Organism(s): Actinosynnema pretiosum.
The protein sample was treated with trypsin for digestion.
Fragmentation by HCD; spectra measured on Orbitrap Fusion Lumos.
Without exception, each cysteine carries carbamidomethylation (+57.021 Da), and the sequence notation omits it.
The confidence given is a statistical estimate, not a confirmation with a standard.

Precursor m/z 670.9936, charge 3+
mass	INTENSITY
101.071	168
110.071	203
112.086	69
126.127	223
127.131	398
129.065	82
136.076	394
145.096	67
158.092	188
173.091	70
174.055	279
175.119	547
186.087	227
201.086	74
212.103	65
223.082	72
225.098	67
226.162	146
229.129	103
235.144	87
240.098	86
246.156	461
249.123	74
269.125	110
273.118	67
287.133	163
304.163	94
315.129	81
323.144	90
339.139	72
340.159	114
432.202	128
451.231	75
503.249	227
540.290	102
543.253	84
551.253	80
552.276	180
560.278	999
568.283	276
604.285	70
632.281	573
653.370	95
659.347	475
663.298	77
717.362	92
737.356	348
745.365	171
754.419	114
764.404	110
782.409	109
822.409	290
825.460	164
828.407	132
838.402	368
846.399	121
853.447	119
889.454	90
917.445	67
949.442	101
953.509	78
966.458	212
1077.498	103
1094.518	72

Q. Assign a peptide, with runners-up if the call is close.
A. RQM(+15.99)AEITAQQTGQTFER
Conf.: 99%

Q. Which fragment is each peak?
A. b5 (632.281) | y1 (175.119) | y7 (838.402) | y6 (737.356) | b5-CH4SO (568.283) | y8 (966.458) | y1-NH3 (158.092) | y4 (552.276) | b6 (745.365) | imm. Q (101.071) | y2-NH3 (287.133) | b7-H2O (828.407) | b3 (432.202) | b8-CH4SO (853.447) | b7-CH4SO (782.409) | y9-NH3 (1077.498) | y8-NH3 (949.442) | y2 (304.163) | a8 (889.454) | y3 (451.231) | y9 (1094.518) | a5 (604.285) | imm. R-NH3 (112.086) | b8 (917.445)